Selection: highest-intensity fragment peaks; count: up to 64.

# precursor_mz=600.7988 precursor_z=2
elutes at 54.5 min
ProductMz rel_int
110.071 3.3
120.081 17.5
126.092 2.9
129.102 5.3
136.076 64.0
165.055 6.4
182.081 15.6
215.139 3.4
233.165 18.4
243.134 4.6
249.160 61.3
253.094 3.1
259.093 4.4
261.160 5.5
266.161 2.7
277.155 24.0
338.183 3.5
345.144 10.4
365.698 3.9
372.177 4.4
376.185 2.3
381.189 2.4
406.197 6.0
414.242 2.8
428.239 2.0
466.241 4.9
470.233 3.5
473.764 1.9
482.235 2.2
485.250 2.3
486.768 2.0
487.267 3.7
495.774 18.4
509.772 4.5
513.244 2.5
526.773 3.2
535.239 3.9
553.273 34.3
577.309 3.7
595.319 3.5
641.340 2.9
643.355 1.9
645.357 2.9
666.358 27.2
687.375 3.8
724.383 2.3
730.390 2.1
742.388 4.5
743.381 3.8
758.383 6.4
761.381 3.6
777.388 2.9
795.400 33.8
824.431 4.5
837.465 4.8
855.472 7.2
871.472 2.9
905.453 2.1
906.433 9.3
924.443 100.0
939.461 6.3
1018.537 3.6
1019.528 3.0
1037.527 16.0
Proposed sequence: YLEELSQRY
Reliability: very strong, 99%
Modified residues: none; Molecular formula: C54H81N13O18; Calculated mass: 1199.5823 Da; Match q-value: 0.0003; From protein: SUN domain-containing ossification factor (SUCO, Q9UBS9); Protein positions: 935-943; Organism: Homo sapiens
Annotated peaks:
182.081: y1+ +Y
338.183: y2+ +R
466.241: y3+ +Q
553.273: y4+ +S
666.358: y5+ +L
795.400: y6+ +E
924.443: y7+ +E
1037.527: y8+ +L
277.155: b2+ +YL
406.197: b3+ +E
535.239: b4+ +E
777.388: y6-H2O+
906.433: y7-H2O+
249.160: a2+
215.139: internal LE-CO
243.134: internal LE
259.093: internal EE
372.177: internal LEE
136.076: imm Y
Probably co-isolated: FLDHKTLYY [z=2] - b2+ 261.160, y2+ 345.144, b3+ 376.185, b4+ 513.244, b5+ 641.340, y5+ 687.375, b6+ 742.388, y6+ 824.431, b7+ 855.472, y7+ 939.461, b8+ 1018.537

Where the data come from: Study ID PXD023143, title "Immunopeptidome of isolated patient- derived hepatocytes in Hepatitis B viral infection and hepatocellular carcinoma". This one is from Homo sapiens. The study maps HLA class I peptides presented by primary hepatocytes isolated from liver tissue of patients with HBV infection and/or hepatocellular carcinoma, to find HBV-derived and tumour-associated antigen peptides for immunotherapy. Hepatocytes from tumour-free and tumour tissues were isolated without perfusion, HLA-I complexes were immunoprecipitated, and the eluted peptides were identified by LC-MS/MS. Sample conditions: extract: HLA-I bound peptides (immunoprecipitation). No protease step here; the peptides were measured undigested. The spectra come from Orbitrap Fusion Lumos, and fragmentation was by HCD.